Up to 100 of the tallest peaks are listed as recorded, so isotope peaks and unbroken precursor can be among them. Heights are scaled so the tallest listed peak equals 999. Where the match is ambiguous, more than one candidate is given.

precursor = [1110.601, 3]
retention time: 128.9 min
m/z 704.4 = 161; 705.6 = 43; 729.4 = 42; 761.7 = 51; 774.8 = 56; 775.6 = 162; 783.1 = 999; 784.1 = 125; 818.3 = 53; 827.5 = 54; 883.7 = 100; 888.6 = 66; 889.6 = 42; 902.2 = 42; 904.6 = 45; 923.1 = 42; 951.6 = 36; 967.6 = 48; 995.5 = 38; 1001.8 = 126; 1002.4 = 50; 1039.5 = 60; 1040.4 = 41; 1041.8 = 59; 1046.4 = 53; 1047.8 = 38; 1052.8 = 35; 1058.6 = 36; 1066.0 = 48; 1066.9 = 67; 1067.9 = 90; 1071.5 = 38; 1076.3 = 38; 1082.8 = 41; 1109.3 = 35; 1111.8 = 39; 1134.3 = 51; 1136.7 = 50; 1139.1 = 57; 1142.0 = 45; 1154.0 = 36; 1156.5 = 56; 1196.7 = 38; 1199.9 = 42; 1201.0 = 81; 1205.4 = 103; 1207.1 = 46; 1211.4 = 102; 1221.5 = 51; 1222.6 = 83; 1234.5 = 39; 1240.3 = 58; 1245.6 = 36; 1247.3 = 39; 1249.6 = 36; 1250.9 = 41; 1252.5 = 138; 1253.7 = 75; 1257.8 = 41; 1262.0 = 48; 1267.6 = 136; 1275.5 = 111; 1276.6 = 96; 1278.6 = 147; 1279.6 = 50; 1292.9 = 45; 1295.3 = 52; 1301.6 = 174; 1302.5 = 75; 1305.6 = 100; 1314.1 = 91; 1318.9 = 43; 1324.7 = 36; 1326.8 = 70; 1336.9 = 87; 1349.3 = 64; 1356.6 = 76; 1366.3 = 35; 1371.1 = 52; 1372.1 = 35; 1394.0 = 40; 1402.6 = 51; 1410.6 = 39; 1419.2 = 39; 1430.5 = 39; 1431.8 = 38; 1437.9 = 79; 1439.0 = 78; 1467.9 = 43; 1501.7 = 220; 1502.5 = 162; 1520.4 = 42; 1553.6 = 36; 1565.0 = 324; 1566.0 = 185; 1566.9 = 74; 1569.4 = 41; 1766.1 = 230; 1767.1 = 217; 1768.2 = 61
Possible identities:
  SQIPFGVPRLDSIIGGGAPPGNVVLLAGESGAGAR, 0.90
Modifications: none; Chemical formula: C147H241N43O45; Calculated mass: 3328.7892 Da; Backbone bonds with an ion: 9 of 34; Neutral mass: 3328.781 Da; Residues the ladder does not order: S1-I3, P4-V7, P8-A18, P20-N22, G28-R35
Explained peaks: y8 (704.4), y9 (775.6), y10 (888.6), y11 (1001.8), y13 (1199.9), y16 (1467.9), y17 (1565.0), y17^2 (783.1), y28^2 (1301.6), y32^2 (1501.7), b18 (1766.1), b18^2 (883.7), b26^2 (1278.6), a10 (1067.9), b27^2 or y14 (1314.1), y10 M+1 (889.6), y17 M+1 (1566.0), b18 M+1 (1767.1)

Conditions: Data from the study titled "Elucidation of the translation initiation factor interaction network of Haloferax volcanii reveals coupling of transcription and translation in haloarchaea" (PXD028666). The sample is from Haloferax volcanii. Conditions of this sample: material: cytoplasmic extract, nickel affinity eluate; extract: His6-tag co-affinity isolation, tryptic digest. Digestion: trypsin. Acquisition: CID on LTQ Orbitrap Velos. Fragment tolerance: 0.5 m/z.